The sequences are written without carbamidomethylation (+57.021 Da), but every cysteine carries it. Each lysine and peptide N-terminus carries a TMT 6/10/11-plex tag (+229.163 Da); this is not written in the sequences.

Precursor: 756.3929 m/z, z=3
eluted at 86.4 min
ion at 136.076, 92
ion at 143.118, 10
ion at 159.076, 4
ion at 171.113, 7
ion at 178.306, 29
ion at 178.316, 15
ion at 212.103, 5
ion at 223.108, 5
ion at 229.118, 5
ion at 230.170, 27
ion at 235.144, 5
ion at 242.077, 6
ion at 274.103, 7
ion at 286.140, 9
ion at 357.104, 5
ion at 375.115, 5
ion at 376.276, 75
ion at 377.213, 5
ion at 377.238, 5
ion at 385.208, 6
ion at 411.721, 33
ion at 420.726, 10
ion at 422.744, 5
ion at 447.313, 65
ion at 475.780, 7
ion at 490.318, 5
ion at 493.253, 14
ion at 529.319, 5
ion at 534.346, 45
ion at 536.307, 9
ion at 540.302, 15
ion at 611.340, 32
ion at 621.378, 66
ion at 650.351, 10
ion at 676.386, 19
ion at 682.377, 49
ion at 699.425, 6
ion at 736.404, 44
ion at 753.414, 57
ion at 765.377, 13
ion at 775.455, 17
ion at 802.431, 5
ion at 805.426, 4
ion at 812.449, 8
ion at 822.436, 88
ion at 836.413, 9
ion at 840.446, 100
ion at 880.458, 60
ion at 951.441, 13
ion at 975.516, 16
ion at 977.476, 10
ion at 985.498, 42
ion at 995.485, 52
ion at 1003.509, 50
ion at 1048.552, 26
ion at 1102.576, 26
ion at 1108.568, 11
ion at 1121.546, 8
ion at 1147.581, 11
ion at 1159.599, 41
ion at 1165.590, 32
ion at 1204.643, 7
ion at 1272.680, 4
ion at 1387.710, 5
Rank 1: FYAAASYVGLDGSDSSAK
Assignment confidence: firm
Close rivals: none found
PTMs: only the fixed ones
Error: +2.0 ppm
Bond coverage: 16 of 17
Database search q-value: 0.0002
Observed mass: 2266.157 Da
Residues whose order the peaks leave open: G12-S13
Interpreted peaks: b6 at 840.45, immonium Y at 136.08, b6-18 at 822.44, y1 at 376.28, y4 at 621.38, y2 at 447.31, y7 at 880.46, b5 at 753.41, y8 at 995.49, b7 at 1003.51, b4 at 682.38, y3 at 534.35, y5 at 736.40, b7-18 at 985.50, b9 at 1159.60, b3 at 611.34, y10 at 1165.59, whole tag at 230.17, b8 at 1102.58, a7 at 975.52, b2 at 540.30, y10-18 at 1147.58, y9 at 1108.57, y8-18 at 977.48, int GL-28 at 143.12, int GLD at 286.14, a6 at 812.45, int GL at 171.11, int VGLD at 385.21, b1 at 377.24, int LD at 229.12, int DGSD at 375.12, b11 at 1387.71, int AS at 159.08, b10 at 1272.68, y6-18 at 805.43

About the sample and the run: The sample is from Arabidopsis thaliana. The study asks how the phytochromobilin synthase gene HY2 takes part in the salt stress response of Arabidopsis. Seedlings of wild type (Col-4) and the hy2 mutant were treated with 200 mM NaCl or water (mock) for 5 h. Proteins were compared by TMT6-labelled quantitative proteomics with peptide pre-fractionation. Sample details: strain: Col-4; material: seedlings; genotype: wild type; medium: half-strength Murashige and Skoog, 1% sucrose, agar; fraction: 5. For digestion, trypsin was used. Instrument and fragmentation method: Orbitrap Fusion Lumos, HCD.